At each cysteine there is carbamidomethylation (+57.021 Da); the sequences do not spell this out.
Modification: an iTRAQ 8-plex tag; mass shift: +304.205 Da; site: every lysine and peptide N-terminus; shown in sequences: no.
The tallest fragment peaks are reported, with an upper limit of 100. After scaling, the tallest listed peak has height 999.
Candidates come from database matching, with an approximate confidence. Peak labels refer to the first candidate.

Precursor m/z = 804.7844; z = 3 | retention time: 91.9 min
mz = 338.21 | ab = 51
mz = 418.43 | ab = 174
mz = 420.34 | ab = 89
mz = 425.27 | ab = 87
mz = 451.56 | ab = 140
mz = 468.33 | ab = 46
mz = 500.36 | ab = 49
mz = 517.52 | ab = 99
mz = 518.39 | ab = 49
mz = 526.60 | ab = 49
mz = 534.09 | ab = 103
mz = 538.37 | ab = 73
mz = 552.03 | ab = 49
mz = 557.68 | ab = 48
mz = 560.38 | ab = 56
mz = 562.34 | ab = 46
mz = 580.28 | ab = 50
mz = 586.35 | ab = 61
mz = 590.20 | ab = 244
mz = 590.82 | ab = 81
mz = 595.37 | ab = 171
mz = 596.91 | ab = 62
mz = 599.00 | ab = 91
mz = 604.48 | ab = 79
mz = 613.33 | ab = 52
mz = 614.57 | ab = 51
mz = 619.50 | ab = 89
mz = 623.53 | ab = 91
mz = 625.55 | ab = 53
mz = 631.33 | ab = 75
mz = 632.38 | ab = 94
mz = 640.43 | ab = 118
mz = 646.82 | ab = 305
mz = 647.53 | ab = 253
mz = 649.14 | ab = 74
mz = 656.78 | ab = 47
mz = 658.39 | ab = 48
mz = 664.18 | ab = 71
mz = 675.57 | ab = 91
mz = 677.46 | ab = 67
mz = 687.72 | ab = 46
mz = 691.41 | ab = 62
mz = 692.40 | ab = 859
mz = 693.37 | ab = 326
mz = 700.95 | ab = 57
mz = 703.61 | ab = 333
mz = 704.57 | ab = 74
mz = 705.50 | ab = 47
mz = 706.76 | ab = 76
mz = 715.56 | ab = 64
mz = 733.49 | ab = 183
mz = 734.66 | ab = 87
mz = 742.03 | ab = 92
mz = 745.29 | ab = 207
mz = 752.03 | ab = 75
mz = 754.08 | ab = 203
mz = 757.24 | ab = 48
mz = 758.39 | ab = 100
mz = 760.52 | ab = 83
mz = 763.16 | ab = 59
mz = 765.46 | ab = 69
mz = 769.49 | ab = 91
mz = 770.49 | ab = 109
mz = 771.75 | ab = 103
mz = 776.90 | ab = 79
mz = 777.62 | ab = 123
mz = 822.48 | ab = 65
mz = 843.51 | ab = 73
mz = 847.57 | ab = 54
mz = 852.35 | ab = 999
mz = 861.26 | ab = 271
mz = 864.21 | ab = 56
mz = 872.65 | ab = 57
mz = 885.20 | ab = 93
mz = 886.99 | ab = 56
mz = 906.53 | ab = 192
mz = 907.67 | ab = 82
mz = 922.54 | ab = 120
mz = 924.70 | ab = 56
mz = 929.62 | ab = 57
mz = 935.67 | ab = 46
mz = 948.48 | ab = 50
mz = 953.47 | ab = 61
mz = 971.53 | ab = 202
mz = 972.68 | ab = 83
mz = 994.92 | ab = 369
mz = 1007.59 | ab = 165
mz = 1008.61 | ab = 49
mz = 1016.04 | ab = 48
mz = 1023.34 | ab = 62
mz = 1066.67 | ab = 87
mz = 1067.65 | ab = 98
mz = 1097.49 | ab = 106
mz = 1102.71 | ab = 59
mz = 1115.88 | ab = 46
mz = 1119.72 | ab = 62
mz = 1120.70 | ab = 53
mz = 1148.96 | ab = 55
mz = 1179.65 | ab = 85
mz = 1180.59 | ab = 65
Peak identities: y2 = 338.21 | y3 = 425.27 | y4 = 538.37 | y5 = 595.37 | y6 = 692.40 | y8 = 906.53 | y9 = 1007.59 | b1 = 420.34 | b3 = 604.48 | b6 = 953.47 | b7 = 1066.67 | b8 = 1179.65 | b9^2 = 646.82 | b10^2 = 703.61 | b11^2 = 754.08 | b13^2 = 861.26 | b16^2 = 994.92 | b3-H2O = 586.35 | b13-H2O^2 = 852.35 | y6 13C = 693.37 | y8 13C = 907.67 | y9 13C = 1008.61 | b8 13C = 1180.59
Call: DPSAYDLLILTTIPGLSYR - confident, 99%
Calculated monoisotopic mass: 2411.3255 Da | Precursor mass error: +2.4 ppm | Cleavages seen: 13 of 18

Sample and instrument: The sample was obtained from Rattus rattus. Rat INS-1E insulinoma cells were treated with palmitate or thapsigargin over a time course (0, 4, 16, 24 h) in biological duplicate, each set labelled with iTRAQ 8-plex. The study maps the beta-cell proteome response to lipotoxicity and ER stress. Sample conditions: material: INS-1E insulinoma cells; strain: INS-1E. Digestion was done with trypsin. The mass spectrometer used was LTQ Orbitrap Velos, with CID as the fragmentation method. Fragment m/z values are accurate only to about 0.5.